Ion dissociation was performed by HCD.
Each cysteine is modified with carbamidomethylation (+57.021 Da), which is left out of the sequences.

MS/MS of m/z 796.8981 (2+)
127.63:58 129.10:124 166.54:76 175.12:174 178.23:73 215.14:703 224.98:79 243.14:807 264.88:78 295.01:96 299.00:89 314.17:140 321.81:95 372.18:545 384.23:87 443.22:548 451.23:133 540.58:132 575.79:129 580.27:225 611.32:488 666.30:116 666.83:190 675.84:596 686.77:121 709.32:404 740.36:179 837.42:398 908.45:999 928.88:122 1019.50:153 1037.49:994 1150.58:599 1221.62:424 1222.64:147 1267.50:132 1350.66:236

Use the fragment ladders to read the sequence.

The precursor ion (m/z 796.8981, charge 2+) has a neutral mass of 1591.782 Da.

y ladder (C-terminus first), start = water + proton (19.018):
y1 175.12: +156.10 = R
y3 451.23: +276.11 = maybe E + F; order not shown
y4 580.27: +129.04 = E
y5 709.32: +129.05 = E
y6 837.42: +128.10 = K
y7 908.45: +71.03 = A
y8 1037.49: +129.04 = E
y9 1150.58: +113.09 = L/I
y10 1221.62: +71.04 = A
y11 1350.66: +129.04 = E
From the last y ion to the intact peptide (MH+): 242.13 = maybe E + L/I, or K + N; order not shown

b ladder (N-terminus first), start = proton (1.007):
b2 243.14: +242.13 = maybe E + L/I, or K + N; order not shown
b3 372.18: +129.04 = E
b4 443.22: +71.04 = A

So far the sequence reads <gap 242.13>EALEAKEE<gap 276.11>R, with masses in place of the unread parts. Leu and Ile weigh the same, so both are written L.

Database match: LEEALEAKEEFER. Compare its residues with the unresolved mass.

242.13 = LE (calculated 242.127)
276.11 = FE (calculated 276.111)
Calculated mass 1591.773 Da; observed 1591.782 Da.

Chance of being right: 0.99
Matched peaks:
y(1)	175.12
a(2)	215.14
b(2)	243.14
EAL internal	314.17
b(3)	372.18
b(4)	443.22
y(3)	451.23
y(9)^2+	575.79
y(4)	580.27
y(10)^2+	611.32
y(11)-H2O^2+	666.83
y(11)^2+	675.84
y(5)	709.32
y(12)^2+	740.36
y(6)	837.42
y(7)	908.45
y(8)-H2O	1019.50
y(8)	1037.49
y(9)	1150.58
y(10)	1221.62
y(11)	1350.66